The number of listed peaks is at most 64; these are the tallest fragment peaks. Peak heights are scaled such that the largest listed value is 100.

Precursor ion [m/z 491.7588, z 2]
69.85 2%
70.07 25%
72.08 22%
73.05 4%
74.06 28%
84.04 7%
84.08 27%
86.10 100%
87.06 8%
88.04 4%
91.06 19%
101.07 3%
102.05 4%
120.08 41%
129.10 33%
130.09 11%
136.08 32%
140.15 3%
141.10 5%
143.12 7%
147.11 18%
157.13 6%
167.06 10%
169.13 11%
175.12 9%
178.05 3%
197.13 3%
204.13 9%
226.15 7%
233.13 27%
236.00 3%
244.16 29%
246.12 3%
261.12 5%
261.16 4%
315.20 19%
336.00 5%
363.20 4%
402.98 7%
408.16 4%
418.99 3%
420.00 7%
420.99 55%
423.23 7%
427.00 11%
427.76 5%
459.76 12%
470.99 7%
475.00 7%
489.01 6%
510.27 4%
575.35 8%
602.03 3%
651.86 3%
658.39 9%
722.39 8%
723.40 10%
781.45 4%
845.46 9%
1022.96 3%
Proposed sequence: M[Oxidation]IM[Oxidation]FIAPK (very high, 99%)
Mods: oxidation on M1 and oxidation on M3; Molecular formula: C45H75N9O11S2; Theoretical neutral mass: 981.5027 Da; Mass error: +0.3 ppm; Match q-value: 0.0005; Residues whose order the peaks leave open: M1-I2, F4-I5
Labelled peaks:
ion	m/z
P immonium	70.07
K-NH3 immonium	84.08
L/I immonium	86.10
F immonium	120.08
y1-H2O	129.10
y1-NH3	130.09
y1	147.11
b2-CH4SO	197.13
y2-H2O	226.15
a2	233.13
y2	244.16
b2	261.12
y3	315.20
b3	408.16
p-CH4SO++	459.76
y5	575.35
y6-CH4SO	658.39
y6	722.39

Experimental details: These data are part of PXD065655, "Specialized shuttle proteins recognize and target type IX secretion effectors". Origin (species): Flavobacterium johnsoniae. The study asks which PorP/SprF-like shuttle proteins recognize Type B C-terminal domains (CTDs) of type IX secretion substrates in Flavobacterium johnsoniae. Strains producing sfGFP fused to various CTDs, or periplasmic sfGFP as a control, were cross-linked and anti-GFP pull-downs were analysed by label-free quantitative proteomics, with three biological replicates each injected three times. Sample conditions: strain: CJ1827 (streptomycin-resistant derivative of ATCC 17061); material: cell lysate; medium: Casitone Yeast Extract (CYE); extract: anti-GFP co-immunoprecipitation after DSSO cross-linking. Enzymatic digestion was performed using trypsin. The data come from Q Exactive Plus. Fragments with a clear isotope pattern were recalculated as singly charged ions.